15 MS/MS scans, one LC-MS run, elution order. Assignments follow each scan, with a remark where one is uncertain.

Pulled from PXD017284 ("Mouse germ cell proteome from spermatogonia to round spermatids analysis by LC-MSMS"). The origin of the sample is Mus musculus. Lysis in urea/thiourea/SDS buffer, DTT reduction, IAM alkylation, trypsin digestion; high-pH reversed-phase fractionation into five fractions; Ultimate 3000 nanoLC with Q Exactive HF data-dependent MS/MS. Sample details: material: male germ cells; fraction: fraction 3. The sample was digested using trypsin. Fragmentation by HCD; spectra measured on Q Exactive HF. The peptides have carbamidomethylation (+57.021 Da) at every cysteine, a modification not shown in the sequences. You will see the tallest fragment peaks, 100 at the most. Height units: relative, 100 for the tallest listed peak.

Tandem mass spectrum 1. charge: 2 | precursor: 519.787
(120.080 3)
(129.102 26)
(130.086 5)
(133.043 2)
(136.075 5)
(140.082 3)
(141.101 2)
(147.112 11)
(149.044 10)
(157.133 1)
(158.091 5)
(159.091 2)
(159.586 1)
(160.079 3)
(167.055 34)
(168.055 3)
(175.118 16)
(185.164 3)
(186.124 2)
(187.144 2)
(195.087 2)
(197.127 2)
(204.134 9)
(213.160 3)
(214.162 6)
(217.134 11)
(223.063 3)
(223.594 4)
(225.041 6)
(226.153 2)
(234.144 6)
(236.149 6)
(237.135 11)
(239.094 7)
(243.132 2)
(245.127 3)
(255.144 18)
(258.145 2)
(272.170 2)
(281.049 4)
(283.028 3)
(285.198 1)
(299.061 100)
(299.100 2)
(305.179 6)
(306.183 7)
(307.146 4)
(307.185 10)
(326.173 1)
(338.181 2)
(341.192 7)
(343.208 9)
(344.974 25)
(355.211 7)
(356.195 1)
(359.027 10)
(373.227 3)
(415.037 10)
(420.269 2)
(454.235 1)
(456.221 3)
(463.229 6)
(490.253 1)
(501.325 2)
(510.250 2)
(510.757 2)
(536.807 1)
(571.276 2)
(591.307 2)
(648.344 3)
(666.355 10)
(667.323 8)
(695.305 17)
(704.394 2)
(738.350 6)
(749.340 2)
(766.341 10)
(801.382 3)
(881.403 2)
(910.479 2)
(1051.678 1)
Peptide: KPFPIN[Deamidated]HGK (strong)
Modifications: deamidation on N6
Fragment matches: 120.080: immonium F | 129.102: y1-18 | 130.086: y1-17 | 147.112: y1 | 186.124: y2-18 | 204.134: y2 | 226.153: b2 | 341.192: y3 | 355.211: b3-18 | 356.195: b3-17 | 373.227: b3 | 456.221: y4 | 666.355: y6 | 910.479: y8

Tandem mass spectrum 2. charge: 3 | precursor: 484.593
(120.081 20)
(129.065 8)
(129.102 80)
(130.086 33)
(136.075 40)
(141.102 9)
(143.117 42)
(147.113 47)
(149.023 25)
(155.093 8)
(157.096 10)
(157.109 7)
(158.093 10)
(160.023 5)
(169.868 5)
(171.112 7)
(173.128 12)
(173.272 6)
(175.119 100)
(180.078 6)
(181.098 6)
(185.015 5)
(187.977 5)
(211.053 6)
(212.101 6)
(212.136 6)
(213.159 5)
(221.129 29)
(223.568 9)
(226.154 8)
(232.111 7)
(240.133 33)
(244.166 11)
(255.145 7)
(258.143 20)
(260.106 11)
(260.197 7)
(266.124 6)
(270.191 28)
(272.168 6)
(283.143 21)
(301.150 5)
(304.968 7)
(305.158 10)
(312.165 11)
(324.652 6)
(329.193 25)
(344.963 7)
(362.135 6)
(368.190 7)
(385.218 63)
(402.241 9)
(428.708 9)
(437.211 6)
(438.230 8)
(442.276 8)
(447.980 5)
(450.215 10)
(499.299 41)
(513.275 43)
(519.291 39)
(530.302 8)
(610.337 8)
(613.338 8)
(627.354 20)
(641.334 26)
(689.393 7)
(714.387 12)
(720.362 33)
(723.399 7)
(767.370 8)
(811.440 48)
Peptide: RLN[Deamidated]QQPSQGLGPR (very strong)
Modifications: deamidation on N3 | From protein: Guanine nucleotide-binding protein-like 1 (Gnl1, P36916) | Taxon: Mus musculus
Fragment matches: 157.109: y1-18 | 158.093: y1-17 | 175.119: y1 | 255.145: y2-17 | 270.191: b2 | 272.168: y2 | 312.165: y3-17 | 329.193: y3 | 368.190: b3-17 | 385.218: b3 | 442.276: y4 | 499.299: y5 | 513.275: b4 | 613.338: a5 | 627.354: y6 | 641.334: b5 | 714.387: y7 | 811.440: y8

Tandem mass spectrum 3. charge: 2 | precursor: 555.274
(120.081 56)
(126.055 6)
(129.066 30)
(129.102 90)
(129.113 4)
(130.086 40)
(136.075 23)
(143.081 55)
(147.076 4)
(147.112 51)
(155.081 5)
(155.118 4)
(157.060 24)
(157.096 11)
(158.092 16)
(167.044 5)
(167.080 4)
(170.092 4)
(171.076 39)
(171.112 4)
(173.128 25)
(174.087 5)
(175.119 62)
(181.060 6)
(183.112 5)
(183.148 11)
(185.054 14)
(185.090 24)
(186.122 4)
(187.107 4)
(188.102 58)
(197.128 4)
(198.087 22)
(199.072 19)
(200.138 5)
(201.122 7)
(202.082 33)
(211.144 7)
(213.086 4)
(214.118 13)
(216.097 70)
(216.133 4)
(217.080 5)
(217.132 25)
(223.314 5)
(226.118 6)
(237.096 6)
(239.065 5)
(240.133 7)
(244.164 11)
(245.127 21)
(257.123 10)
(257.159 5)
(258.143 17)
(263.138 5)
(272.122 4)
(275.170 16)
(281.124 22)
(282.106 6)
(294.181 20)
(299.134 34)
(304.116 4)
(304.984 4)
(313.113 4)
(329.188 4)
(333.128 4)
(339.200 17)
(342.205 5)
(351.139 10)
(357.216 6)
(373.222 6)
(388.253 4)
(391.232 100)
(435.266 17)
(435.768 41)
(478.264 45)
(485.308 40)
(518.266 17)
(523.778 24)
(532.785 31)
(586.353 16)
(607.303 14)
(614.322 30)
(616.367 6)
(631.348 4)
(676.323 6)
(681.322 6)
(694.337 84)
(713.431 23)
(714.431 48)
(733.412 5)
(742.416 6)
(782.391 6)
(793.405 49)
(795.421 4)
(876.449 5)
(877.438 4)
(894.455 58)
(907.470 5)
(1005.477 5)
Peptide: NTTVSESPFK (very strong)
Modifications: none | From protein: Inorganic pyrophosphatase (Ppa1, Q9D819) | Taxon: Mus musculus
Fragment matches: 120.081: immonium F | 129.102: y1-18 | 130.086: y1-17 | 147.112: y1 | 188.102: a2 | 198.087: b2-18 | 199.072: b2-17 | 216.097: b2 | 294.181: y2 | 299.134: b3-18 | 373.222: y3-18 | 391.232: y3 | 478.264: y4 | 607.303: y5 | 676.323: y6-18 | 694.337: y6 | 793.405: y7 | 876.449: y8-18 | 894.455: y8

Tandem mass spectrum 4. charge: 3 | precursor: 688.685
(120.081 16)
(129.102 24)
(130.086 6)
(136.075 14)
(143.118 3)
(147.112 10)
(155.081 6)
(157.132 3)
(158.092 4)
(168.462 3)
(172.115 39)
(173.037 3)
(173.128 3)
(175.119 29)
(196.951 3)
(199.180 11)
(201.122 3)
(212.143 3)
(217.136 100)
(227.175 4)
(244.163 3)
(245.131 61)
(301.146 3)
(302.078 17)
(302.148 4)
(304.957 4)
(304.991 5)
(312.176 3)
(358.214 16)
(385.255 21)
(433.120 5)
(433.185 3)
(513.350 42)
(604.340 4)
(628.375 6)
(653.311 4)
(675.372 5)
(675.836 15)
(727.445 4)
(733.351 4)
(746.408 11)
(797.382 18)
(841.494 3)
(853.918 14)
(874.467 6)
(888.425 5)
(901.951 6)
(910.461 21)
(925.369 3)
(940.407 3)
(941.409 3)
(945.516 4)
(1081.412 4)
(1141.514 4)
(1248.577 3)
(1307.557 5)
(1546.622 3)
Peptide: MILIQDGSQNTNVDKPLR plus a sodium ion in place of a proton (+21.982 Da), site not determined (strong)
From protein: Far upstream element-binding protein 2 (Khsrp, Q3U0V1) | Taxon: Mus musculus
Fragment matches: 158.092: y1-17 | 175.119: y1 | 199.180: IL-28 internal | 217.136: a2 | 227.175: IL internal | 245.131: b2 | 358.214: b3 | 385.255: y3 | 513.350: y4 | 628.375: y5 | 727.445: y6 | 733.351: y13(2+) | 797.382: y14(2+) | 841.494: y7 | 853.918: y15(2+) | 901.951: y16-17(2+) | 910.461: y16(2+)

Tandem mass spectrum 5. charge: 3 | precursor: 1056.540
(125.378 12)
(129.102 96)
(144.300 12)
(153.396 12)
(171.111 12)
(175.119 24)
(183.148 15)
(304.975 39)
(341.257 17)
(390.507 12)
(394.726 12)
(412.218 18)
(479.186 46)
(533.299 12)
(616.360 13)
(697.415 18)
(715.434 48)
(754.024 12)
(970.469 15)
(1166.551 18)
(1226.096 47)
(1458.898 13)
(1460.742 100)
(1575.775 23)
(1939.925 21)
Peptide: KLVSSTVPSNITPHEDPSQQFLQQSLER as its M+2 isotope (weak)
Fragment matches: 175.119: y1 | 341.257: b3 | 412.218: PSNI internal | 479.186: PHED internal | 616.360: b6 | 715.434: b7 | 1226.096: y21(2+) | 1460.742: y12 | 1575.775: y13

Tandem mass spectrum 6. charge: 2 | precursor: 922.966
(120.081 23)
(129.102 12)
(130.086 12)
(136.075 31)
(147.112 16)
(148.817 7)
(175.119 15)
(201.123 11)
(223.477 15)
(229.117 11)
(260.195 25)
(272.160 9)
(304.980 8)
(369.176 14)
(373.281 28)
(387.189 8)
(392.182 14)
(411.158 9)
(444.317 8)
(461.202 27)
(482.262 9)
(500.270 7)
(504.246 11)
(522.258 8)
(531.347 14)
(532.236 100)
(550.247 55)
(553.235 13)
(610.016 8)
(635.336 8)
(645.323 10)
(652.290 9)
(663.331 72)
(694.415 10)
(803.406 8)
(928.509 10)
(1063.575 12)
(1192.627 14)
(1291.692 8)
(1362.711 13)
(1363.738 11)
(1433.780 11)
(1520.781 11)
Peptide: ADHSAAVENQLSGYLLR as its M+1 isotope (strong)
Modifications: none | From protein: FERM, ARHGEF and pleckstrin domain-containing protein 2 (Farp2, Q91VS8) | Taxon: Mus musculus
Fragment matches: 136.075: immonium Y | 175.119: y1 | 411.158: b4 | 553.235: b6 | 652.290: b7 | 1063.575: y9 | 1192.627: y10 | 1291.692: y11 | 1362.711: y12 | 1433.780: y13 | 1520.781: y14

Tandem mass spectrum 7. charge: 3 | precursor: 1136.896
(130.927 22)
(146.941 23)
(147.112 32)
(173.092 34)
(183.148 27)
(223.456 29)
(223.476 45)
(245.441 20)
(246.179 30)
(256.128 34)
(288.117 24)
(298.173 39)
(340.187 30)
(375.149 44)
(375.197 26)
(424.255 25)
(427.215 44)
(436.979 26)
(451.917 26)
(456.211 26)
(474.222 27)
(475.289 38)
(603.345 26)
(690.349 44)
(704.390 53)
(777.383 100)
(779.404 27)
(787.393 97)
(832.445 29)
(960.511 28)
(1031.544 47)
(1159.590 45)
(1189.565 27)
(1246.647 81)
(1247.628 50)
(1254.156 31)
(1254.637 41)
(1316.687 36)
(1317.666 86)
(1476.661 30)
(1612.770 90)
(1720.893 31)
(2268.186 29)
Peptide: TADSVSPLEPPTKDTFPSAFASGAAQQTQTQVK as its M+3 isotope (strong)
Modifications: none | From protein: Synergin gamma (Synrg, Q5SV85) | Taxon: Mus musculus
Fragment matches: 147.112: y1 | 173.092: b2 | 246.179: y2 | 256.128: PSA internal | 288.117: b3 | 298.173: SPL internal | 340.187: PLE internal | 375.149: b4 | 424.255: PPTK internal | 427.215: SPLE internal | 456.211: b5-18 | 474.222: b5 | 475.289: y4 | 603.345: y5 | 704.390: y6 | 832.445: y7 | 960.511: y8 | 1031.544: y9 | 1159.590: y11 | 1246.647: y12 | 1317.666: y13

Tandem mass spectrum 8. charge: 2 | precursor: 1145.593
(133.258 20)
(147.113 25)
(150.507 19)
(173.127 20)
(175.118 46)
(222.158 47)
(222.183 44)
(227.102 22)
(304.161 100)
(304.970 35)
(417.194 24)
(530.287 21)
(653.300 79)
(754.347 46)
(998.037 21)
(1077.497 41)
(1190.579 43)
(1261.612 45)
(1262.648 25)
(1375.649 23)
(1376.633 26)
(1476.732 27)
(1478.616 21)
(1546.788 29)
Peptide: LSLQDSVATLALSHVTPHDER as its M+1 isotope (strong)
Modifications: none | From protein: Cell surface glycoprotein MUC18 (Mcam, Q8R2Y2) | Taxon: Mus musculus
Fragment matches: 173.127: a2 | 175.118: y1 | 304.161: y2 | 653.300: y5 | 754.347: y6 | 1077.497: y9 | 1190.579: y10 | 1261.612: y11 | 1546.788: y14

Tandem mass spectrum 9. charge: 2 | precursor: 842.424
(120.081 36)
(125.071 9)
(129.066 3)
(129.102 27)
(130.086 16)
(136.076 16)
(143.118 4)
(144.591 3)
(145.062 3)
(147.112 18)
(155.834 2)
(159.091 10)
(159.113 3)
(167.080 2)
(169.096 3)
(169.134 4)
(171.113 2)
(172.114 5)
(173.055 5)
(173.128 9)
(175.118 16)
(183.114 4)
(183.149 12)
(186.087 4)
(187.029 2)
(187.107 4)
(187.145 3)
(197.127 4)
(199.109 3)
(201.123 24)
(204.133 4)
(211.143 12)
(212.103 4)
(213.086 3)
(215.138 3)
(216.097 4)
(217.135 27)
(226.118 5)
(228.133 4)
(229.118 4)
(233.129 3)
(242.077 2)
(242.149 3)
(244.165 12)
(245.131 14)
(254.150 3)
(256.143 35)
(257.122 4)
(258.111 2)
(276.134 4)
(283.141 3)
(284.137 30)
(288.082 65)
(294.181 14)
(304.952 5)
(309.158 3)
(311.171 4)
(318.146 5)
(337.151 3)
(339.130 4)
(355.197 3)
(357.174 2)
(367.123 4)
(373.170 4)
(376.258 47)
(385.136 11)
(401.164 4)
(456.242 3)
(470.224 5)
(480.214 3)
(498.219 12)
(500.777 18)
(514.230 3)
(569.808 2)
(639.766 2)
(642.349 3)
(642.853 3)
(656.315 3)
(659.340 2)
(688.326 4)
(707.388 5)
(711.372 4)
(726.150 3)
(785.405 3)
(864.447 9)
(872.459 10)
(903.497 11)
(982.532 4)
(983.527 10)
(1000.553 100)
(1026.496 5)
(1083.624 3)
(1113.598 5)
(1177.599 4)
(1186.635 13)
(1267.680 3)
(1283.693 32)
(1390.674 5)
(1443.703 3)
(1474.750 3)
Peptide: N[Deamidated]GDLPWPPLRNEFK (strong)
Modifications: deamidation on N1 | From protein: Dihydrofolate reductase (Dhfr, P00375) | Taxon: Mus musculus
Fragment matches: 120.081: immonium F | 129.102: y1-18 | 130.086: y1-17 | 145.062: a2 | 147.112: y1 | 159.091: immonium W | 173.055: b2 | 183.149: LP-28 internal | 201.123: DL-28 internal | 211.143: LP internal | 229.118: DL internal | 256.143: PW-28 internal | 284.137: PW internal | 288.082: b3 | 294.181: y2 | 373.170: a4 | 401.164: b4 | 470.224: a5 | 480.214: b5-18 | 498.219: b5 | 500.777: y8(2+) | 642.349: y10(2+) | 642.853: y10(2+) iso1 | 903.497: y7 | 982.532: y8-18 | 983.527: y8-17 | 1000.553: y8 | 1186.635: y9 | 1283.693: y10 | 1390.674: b12

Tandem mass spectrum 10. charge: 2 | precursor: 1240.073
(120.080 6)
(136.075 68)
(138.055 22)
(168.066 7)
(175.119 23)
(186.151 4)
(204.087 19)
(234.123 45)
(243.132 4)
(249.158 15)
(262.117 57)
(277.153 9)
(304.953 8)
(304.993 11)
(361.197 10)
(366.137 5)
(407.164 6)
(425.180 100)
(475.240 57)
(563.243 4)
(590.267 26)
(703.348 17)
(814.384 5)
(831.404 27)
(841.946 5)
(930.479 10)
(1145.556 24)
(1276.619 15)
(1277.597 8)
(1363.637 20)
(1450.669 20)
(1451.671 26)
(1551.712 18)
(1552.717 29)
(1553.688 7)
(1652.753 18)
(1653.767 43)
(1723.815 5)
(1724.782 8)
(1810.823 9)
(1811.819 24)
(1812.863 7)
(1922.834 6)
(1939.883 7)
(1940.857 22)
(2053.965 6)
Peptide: NFYIESATTSSMSQVQIDNWR as its M+2 isotope (very strong)
Modifications: none | From protein: RNA helicase (Ddx43, D3Z6P9) | Taxon: Mus musculus
Fragment matches: 120.080: immonium F | 136.075: immonium Y | 175.119: y1 | 234.123: a2 | 243.132: IE internal | 249.158: YI-28 internal | 262.117: b2 | 277.153: YI internal | 361.197: y2 | 407.164: b3-18 | 425.180: b3 | 475.240: y3 | 590.267: y4 | 703.348: y5 | 814.384: y6-17 | 831.404: y6 | 930.479: y7 | 1145.556: y9 | 1276.619: y10 | 1363.637: y11 | 1450.669: y12 | 1451.671: y12 iso1 | 1551.712: y13 | 1552.717: y13 iso1 | 1652.753: y14 | 1653.767: y14 iso1 | 1723.815: y15 | 1810.823: y16 | 1811.819: y16 iso1 | 1922.834: y17-17 | 1939.883: y17

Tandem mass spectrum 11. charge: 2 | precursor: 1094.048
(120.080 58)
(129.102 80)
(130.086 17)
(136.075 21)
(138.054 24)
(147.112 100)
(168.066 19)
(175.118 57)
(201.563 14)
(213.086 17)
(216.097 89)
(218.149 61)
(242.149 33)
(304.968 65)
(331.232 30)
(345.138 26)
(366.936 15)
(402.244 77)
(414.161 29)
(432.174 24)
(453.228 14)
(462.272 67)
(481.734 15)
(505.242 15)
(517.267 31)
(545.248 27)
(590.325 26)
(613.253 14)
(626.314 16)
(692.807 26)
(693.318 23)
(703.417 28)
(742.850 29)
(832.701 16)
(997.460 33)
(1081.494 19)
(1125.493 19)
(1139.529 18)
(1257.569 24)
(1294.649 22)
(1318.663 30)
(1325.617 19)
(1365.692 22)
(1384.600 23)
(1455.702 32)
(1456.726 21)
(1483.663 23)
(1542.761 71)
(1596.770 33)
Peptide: SQESLVSHEQMQVLQMIAK as its M+1 isotope (very strong)
Modifications: none | From protein: Zinc finger protein 541 (Znf541, Q0GGX2) | Taxon: Mus musculus
Fragment matches: 129.102: y1-18 | 130.086: y1-17 | 147.112: y1 | 216.097: b2 | 218.149: y2 | 242.149: LQ internal | 331.232: y3 | 345.138: b3 | 414.161: b4-18 | 432.174: b4 | 462.272: y4 | 545.248: b5 | 590.325: y5 | 626.314: b6-18 | 692.807: b12(2+) | 703.417: y6 | 997.460: b9 | 1125.493: b10 | 1318.663: y11 | 1384.600: b12 | 1483.663: b13 | 1542.761: y13 | 1596.770: b14

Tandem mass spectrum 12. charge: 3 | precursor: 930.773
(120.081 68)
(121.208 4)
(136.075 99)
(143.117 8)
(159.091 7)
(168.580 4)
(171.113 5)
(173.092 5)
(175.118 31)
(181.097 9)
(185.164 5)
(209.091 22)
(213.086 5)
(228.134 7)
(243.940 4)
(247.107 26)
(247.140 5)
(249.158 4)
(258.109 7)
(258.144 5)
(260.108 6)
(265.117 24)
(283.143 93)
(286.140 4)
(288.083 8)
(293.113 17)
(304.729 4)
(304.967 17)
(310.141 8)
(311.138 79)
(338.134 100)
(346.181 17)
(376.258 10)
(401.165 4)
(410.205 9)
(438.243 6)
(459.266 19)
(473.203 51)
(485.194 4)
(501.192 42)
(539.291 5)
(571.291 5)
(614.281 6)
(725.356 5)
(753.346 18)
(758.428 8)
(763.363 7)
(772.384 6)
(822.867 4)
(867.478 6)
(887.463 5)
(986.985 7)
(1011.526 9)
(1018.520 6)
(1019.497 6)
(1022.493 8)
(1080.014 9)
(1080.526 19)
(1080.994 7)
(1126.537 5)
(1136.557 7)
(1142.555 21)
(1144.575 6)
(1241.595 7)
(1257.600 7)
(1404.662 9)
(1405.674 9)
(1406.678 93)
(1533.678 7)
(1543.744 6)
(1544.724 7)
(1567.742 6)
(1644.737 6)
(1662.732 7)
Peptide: YFVAFDGDLVQEFDMGSATHVLGNR as its M+2 isotope (strong)
Modifications: none | From protein: DNA ligase 3 (Lig3, P97386) | Taxon: Mus musculus
Fragment matches: 120.081: immonium F | 136.075: immonium Y | 143.117: VA-28 internal | 171.113: VA internal | 173.092: AT internal | 175.118: y1 | 228.134: VQ internal | 258.109: QE internal | 283.143: a2 | 286.140: GDL internal | 288.083: DGD internal | 311.138: b2 | 346.181: y3 | 401.165: DGDL internal | 410.205: b3 | 459.266: y4 | 822.867: y15-17(2+) | 867.478: y8 | 1011.526: y10 | 1080.994: y20(2+) | 1142.555: y11 | 1257.600: y12 | 1404.662: y13 | 1405.674: y13 iso1 | 1406.678: y13 iso2 | 1644.737: y15-17

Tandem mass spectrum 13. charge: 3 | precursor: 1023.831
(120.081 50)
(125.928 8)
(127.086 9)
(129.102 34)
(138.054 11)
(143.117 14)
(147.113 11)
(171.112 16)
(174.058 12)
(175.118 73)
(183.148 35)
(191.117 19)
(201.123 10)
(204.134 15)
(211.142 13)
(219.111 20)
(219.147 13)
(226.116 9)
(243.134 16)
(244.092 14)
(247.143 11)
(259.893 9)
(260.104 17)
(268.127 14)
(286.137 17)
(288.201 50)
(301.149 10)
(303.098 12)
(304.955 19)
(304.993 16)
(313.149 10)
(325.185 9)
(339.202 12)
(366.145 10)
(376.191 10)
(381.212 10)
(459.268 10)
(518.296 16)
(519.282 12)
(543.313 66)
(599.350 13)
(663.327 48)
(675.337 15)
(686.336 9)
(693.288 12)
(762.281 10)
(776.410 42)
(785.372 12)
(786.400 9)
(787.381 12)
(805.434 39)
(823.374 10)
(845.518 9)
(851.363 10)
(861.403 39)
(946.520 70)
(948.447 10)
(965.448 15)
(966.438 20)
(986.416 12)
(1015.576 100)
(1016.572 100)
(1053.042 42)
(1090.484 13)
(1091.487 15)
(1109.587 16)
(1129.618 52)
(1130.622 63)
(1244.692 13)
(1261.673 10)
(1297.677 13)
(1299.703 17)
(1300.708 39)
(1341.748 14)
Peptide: VFEMADSQDPTM[Oxidation]IGVAVDTVGILGSSVEGK as its M+1 isotope (moderate) or VFEM[Oxidation]ADSQDPTMIGVAVDTVGILGSSVEGK as its M+1 isotope (very weak)
From protein: 26S proteasome non-ATPase regulatory subunit 5 (Psmd5, Q8BJY1) | Taxon: Mus musculus
Fragment matches under the best match: 120.081: immonium F | 129.102: y1-18 | 147.113: y1 | 204.134: y2 | 219.147: a2 | 247.143: b2 | 286.137: AVD internal | 376.191: b3 | 519.282: y5 | 663.327: y7 | 693.288: b6 | 776.410: y8 | 946.520: y10 | 1129.618: y12-17 | 1130.622: y12-17 iso1 | 1261.673: y13

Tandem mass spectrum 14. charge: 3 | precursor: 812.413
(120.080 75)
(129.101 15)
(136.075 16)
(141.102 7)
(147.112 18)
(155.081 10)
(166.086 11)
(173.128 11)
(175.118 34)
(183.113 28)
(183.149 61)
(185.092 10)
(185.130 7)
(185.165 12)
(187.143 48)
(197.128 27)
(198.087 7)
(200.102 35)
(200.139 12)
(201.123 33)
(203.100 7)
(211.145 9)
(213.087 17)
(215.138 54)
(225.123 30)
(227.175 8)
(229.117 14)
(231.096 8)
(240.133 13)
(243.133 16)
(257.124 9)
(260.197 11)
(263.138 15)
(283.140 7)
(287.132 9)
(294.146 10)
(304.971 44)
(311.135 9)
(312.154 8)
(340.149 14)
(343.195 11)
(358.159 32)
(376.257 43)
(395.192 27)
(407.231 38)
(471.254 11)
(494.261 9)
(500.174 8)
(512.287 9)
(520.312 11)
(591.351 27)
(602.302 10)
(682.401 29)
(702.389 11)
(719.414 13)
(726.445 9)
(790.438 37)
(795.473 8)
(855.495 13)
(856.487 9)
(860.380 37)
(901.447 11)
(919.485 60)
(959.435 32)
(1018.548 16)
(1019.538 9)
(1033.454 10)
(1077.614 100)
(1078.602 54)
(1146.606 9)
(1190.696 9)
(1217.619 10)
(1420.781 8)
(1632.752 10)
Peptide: TLQQMEEVLGSAQVEAQALM[Oxidation]LK as its M+2 isotope (very strong)
Modifications: oxidation on M20 | From protein: Tetratricopeptide repeat protein 5 (Ttc5, Q99LG4) | Taxon: Mus musculus
Fragment matches: 129.101: y1-18 | 147.112: y1 | 187.143: a2 | 197.128: b2-18 | 215.138: b2 | 260.197: y2 | 287.132: SAQ internal | 340.149: EEV-18 internal | 343.195: b3 | 358.159: EEV internal | 407.231: y3 | 471.254: b4 | 520.312: y4 | 591.351: y5 | 602.302: b5 | 702.389: y6-17 | 719.414: y6 | 726.445: y7-64 | 790.438: y7 | 860.380: b7 | 919.485: y8 | 959.435: b8 | 1018.548: y9 | 1146.606: y10

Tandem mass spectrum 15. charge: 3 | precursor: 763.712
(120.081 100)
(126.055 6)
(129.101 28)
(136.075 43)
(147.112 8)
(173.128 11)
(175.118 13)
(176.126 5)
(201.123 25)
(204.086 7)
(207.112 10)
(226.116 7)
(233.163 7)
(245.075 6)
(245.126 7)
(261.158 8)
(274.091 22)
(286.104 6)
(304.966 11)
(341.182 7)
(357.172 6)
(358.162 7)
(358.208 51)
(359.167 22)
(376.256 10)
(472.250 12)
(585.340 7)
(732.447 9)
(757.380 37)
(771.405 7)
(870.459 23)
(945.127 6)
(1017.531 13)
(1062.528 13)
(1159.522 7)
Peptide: VEGSEPTTPFNLFIGN[Deamidated]LNPNK (strong)
Modifications: deamidation on N16 | From protein: Nucleolin (Ncl, P09405) | Taxon: Mus musculus
Fragment matches: 120.081: immonium F | 129.101: y1-18 | 147.112: y1 | 201.123: a2 | 245.126: PF internal | 261.158: y2 | 341.182: y3-17 | 358.208: y3 | 359.167: PFN internal | 472.250: y4 | 585.340: y5 | 757.380: y7 | 870.459: y8 | 1017.531: y9 | 1159.522: b11